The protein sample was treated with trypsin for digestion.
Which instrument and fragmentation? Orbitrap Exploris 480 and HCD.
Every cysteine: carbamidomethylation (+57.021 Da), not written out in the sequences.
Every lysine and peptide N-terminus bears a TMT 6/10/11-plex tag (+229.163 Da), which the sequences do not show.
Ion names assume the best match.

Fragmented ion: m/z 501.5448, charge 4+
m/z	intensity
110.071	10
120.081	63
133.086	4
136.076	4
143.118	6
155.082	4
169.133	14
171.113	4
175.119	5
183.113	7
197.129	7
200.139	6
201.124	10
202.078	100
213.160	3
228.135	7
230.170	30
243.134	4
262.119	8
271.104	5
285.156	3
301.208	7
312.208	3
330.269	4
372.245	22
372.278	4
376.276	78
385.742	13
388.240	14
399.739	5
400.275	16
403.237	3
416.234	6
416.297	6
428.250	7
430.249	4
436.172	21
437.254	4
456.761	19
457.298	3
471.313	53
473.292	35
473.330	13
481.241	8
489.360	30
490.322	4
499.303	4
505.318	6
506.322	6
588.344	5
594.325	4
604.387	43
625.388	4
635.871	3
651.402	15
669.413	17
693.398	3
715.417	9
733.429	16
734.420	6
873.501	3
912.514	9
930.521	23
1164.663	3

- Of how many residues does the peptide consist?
  It contains 15 residues.

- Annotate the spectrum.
  - y1, 376.28
- y2, 489.36
- y3, 604.39
- y4, 733.43
- b2, 400.28
- b3, 471.31
- b5, 669.41
- b7, 873.50
- b8, 930.52
- y4-H2O, 715.42
- b5-H2O, 651.40
- b8-H2O, 912.51
- a2, 372.28
- GI-CO internal, 143.12
- GI internal, 171.11
- IN-CO internal, 200.14
- IN internal, 228.14
- LE internal, 243.13
- FGG internal, 262.12
- GIN internal, 285.16
- immonium F, 120.08
- cleaved tag, 230.17

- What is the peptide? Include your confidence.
  GIAPTFGGINLEDIK [99%]

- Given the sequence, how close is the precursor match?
  We calculate m/z 501.5449, so the error is -0.2 ppm.

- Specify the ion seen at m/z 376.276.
  It is y1 at m/z 376.276: the last residue (K), charge 1+.

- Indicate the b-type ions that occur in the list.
  b2, b3, b5, b7 and b8.

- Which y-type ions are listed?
  y1, y2, y3 and y4.